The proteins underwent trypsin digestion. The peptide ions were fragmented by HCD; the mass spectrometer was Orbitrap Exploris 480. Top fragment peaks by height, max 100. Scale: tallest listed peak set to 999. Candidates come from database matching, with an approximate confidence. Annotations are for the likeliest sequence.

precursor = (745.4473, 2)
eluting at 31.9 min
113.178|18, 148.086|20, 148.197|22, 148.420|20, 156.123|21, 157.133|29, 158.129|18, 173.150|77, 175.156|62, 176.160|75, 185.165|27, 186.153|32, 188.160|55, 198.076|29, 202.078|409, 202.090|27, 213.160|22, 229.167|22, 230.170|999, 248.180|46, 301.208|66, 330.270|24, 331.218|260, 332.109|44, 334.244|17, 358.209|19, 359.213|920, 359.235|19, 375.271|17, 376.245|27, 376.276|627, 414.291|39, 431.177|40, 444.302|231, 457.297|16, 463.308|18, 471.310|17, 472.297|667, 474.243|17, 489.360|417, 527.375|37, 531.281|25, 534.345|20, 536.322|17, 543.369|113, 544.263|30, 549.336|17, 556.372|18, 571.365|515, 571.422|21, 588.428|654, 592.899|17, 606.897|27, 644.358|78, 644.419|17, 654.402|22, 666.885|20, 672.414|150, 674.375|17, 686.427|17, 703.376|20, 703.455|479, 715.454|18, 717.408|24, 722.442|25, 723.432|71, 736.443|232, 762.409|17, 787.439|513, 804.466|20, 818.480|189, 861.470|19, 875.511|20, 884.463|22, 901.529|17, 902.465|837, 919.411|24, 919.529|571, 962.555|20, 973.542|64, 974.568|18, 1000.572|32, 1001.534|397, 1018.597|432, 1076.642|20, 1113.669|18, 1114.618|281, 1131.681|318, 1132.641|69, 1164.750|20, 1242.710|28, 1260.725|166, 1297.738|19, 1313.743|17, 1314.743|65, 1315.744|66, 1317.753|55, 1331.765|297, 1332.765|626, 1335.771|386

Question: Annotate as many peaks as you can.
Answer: 185.165 (internal-IV-CO); 213.160 (internal-IV); 230.170 (cleaved tag); 331.218 (a(1)); 332.109 (internal-TDD); 359.213 (b(1)); 376.276 (y(1)); 431.177 (internal-VTDD); 444.302 (a(2)); 472.297 (b(2)); 489.360 (y(2)); 543.369 (a(3)); 571.365 (b(3)); 588.428 (y(3)); 644.419 (a(4)); 654.402 (b(4)-H2O); 672.414 (b(4)); 686.427 (y(4)-NH3); 703.455 (y(4)); 736.443 (prec-H2O++); 787.439 (b(5)); 818.480 (y(5)); 884.463 (b(6)-H2O); 902.465 (b(6)); 919.529 (y(6)); 973.542 (a(7)); 1001.534 (b(7)); 1018.597 (y(7)); 1113.669 (y(8)-H2O); 1114.618 (b(8)); 1131.681 (y(8))

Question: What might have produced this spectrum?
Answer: {"[TMT6plex]-EIVTDDVLK[TMT6plex]": 0.99}

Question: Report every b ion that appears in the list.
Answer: b1, b2, b3, b4, b5, b6, b7 and b8.

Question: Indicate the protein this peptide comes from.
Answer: Peptidylprolyl isomerase (EG352_01630, A0A5R9PPD6, Chryseobacterium indologenes), residues 78 to 86; number of other genes with the same peptide: 1.

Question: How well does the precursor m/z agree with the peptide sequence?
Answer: The error is -0.3 ppm relative to the theoretical m/z of 745.4475.